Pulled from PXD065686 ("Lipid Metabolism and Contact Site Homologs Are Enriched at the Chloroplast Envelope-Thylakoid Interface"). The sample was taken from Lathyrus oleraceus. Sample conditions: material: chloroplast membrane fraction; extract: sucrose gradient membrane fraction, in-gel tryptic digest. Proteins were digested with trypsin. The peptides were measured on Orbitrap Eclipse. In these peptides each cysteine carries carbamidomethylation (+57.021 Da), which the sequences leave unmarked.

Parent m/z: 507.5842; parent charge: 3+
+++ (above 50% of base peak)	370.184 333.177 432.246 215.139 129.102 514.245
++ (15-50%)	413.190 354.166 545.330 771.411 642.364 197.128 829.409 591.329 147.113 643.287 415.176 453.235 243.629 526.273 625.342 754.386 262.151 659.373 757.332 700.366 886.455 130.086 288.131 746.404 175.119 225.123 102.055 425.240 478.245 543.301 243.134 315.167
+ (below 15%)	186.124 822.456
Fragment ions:
* 147.113 = y(1) +K
* 333.177 = y(3) +GE
* 432.246 = y(4) +V
* 545.330 = y(5) +L
* 659.373 = y(6) +N
* 746.404 = y(7) +S
* 129.102 = y(1)-H2O
* 130.086 = y(1)-NH3
* 315.167 = y(3)-H2O
* 415.176 = b(3)-H2O
* 514.245 = b(4)-H2O
* 643.287 = b(5)-H2O
* 757.332 = b(6)-H2O
* 102.055 = a(1)
Leading candidate: EM(ox)RVENSNLVGEK
Reliability: confident, 99%
Lower-ranked matches: none
Modifications: oxidation on M2 | Molecular formula: C61H105N19O24S | Monoisotopic mass: 1519.7301 Da | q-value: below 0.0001 | Source protein: Uncharacterized protein (KIW84_064008, A0A9D4WBJ9) | Location: 249-261 | Taxon: Pisum sativum | Order not fixed by the main ion series: E1-N6, G11-E12